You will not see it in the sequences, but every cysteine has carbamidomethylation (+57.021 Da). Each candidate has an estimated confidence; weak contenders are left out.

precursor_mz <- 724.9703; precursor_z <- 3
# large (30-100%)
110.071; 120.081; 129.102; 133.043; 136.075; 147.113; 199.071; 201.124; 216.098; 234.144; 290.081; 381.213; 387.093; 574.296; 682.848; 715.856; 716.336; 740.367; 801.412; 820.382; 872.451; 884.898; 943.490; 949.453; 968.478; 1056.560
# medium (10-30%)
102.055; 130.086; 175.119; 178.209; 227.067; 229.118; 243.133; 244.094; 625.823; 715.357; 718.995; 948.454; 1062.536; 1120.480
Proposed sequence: EDCECDNGHLAAGYTVFSK, very strong
Calculated mass: 2171.8888 Da
Bonds covered: 12 of 18
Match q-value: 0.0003
Neutral mass: 2171.889 Da
Stretches of unproven order: E1-C3, G8-H9, G13-V16
Matched peaks:
ion	m/z
y1+	147.113
y2+	234.144
y3+	381.213
y7+	801.412
y8+	872.451
y9+	943.490
y10+	1056.560
y12++	625.823
y13++	682.848
y14++	740.367
y15++	820.382
y16++	884.898
y1-H2O+	129.102
y1-NH3+	130.086
b2-H2O+	227.067
b3-H2O+	387.093
a1+	102.055
int. TV	201.124
int. CE	290.081
imm. H	110.071
imm. F	120.081
imm. C(cam)	133.043
imm. Y	136.075

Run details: Sample details: run type: standard; material: synthetic tryptic peptide pool. Spectra were acquired by HCD fragmentation; the instrument was Orbitrap Fusion ETD. These are synthetic peptides, not a digest.